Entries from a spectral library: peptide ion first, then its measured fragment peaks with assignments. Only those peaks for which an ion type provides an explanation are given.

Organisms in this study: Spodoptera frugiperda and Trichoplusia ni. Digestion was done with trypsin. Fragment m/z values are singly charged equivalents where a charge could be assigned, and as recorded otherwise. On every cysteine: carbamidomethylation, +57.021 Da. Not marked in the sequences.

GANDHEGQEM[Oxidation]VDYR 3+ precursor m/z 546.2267
110.072	14	imm(H)
129.066	15	b2
136.076	5	imm(Y)
158.093	4	y1-17
175.119	14	y1
186.087	3	AN internal
225.099	2	b3-18
249.099	2	HE-18 internal
253.093	6	DH internal
259.075	5	EM[Oxidation]-18 internal
267.109	5	HE internal
277.085	2	EM[Oxidation] internal
321.158	6	y2-17
338.182	100	y2
367.136	5	NDH internal
382.136	2	DHE internal
453.210	18	y3
467.201	3	a5
495.195	3	b5
496.180	5	NDHE internal
552.279	12	y4
624.235	5	b6
635.317	13	y5-64
664.237	2	b7-17
681.258	6	b7
699.311	5	y5
764.361	4	y6-64
809.316	8	b8
828.354	2	y6
921.332	2	b9-17
938.361	5	b9
949.438	4	y8-64
1078.481	2	y9-64
1215.541	2	y10-64
1444.607	3	y12-64
Est. probability: 99%

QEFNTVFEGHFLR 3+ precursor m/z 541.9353
110.072	16	imm(H)
120.081	100	imm(F)
175.119	14	y1
230.113	5	a2
240.097	5	b2-18
241.081	4	b2-17
288.203	4	y2
435.272	12	y3
501.207	6	b4-18
572.331	12	y4
602.252	7	b5-18
629.351	31	y5
758.393	19	y6
905.461	49	y7
1004.531	8	y8
Est. probability: 99%

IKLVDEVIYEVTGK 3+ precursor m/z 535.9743
129.102	67	y1-18
130.086	15	y1-17
136.075	99	imm(Y)
147.112	28	y1
173.128	18	VT-28 internal
183.113	7	VT-18 internal
185.164	14	LV-28 internal
186.123	11	y2-18
187.108	8	y2-17
201.123	23	VT internal
204.134	47	y2
213.159	9	LV internal
215.102	7	VD internal
229.117	8	EV internal
242.186	13	b2
245.076	15	DE internal
249.160	18	IY-28 internal
265.117	30	YE-28 internal
277.154	15	IY internal
287.171	7	y3-18
293.113	48	YE internal
305.182	91	y3
341.255	7	KLV internal
344.144	19	VDE internal
386.240	5	y4-18
392.179	9	YEV internal
404.250	47	y4
406.196	12	IYE internal
454.339	8	b4
456.283	6	KLVD internal
457.229	18	LVDE internal
493.229	6	YEVT internal
515.283	15	y5-18
533.293	45	y5
569.368	9	b5
680.395	8	b6-18
696.355	100	y6
698.408	37	b6
769.484	9	a7
797.476	38	b7
809.438	34	y7
Est. probability: 99%

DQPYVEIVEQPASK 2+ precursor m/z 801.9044
129.102	9	y1-18
130.086	4	y1-17
136.075	14	imm(Y)
147.113	8	y1
169.097	5	PA internal
216.133	6	y2-18
226.082	9	b2-18
227.066	19	b2-17
229.118	11	VE internal
233.128	74	PY-28 internal
243.133	4	EI internal
244.093	48	b2
256.129	8	PAS internal
261.123	89	PY internal
305.181	5	y3
341.145	8	b3
342.202	10	VEI internal
357.176	8	VEQ internal
360.191	30	PYV internal
384.225	8	y4-18
392.180	5	YVE internal
402.234	100	y4
471.241	6	EIVE internal
476.213	5	a4
489.234	36	PYVE internal
504.207	6	b4
512.282	9	y5-18
513.268	20	y5-17
530.294	11	y5
602.317	14	PYVEI internal
641.323	6	y6-18
659.335	22	y6
701.388	7	PYVEIV internal
758.402	30	y7
871.487	24	y8
982.518	7	y9-18
1000.529	38	y9
1099.598	29	y10
1262.660	8	y11
1359.715	16	y12
Est. probability: 99%